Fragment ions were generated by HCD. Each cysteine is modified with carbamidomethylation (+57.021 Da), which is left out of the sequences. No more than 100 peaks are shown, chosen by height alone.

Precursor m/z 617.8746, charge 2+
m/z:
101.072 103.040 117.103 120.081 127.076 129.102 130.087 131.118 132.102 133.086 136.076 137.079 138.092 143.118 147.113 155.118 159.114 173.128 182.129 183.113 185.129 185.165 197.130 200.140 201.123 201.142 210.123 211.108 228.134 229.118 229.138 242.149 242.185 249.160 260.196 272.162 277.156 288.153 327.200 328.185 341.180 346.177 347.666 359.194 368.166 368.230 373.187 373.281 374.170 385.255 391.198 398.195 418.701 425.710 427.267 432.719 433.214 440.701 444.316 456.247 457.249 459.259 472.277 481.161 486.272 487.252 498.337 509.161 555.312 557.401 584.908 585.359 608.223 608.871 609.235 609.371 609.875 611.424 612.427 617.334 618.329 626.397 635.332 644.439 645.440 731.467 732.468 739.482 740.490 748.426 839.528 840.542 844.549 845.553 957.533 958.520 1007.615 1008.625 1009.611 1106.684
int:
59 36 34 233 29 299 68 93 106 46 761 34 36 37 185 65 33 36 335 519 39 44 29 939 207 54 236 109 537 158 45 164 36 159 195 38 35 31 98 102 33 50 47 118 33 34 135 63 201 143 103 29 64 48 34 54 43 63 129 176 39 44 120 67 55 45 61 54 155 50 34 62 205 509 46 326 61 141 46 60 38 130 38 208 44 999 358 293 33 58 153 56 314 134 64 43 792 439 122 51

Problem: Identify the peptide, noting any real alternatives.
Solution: QVYISSLALLK (99%)

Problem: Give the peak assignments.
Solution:
mz,ion
147.113,y1
260.196,y2
373.281,y3
444.316,y4
557.401,y5
644.439,y6
731.467,y7
844.549,y8
1007.615,y9
1106.684,y10
228.134,b2
391.198,b3
129.102,y1-H2O
130.087,y1-NH3
242.185,y2-H2O
210.123,b2-H2O
211.108,b2-NH3
373.187,b3-H2O
374.170,b3-NH3
486.272,b4-H2O
487.252,b4-NH3
957.533,b9-H2O
958.520,b9-NH3
101.072,a1
200.140,a2
608.871,precursor-H2O++
173.128,internal IS-CO
183.113,internal IS-H2O
185.129,internal LA
201.123,internal IS
249.160,internal YI-CO
272.162,internal SLA
277.156,internal YI
288.153,internal ISS
359.194,internal SSLA
136.076,imm(Y)
137.079,imm(Y) M+1
201.142,a2 M+1
229.138,b2 M+1
609.371,precursor-H2O++ M+1
609.875,precursor-H2O++ M+2
645.440,y6 M+1
732.468,y7 M+1
845.553,y8 M+1
1008.625,y9 M+1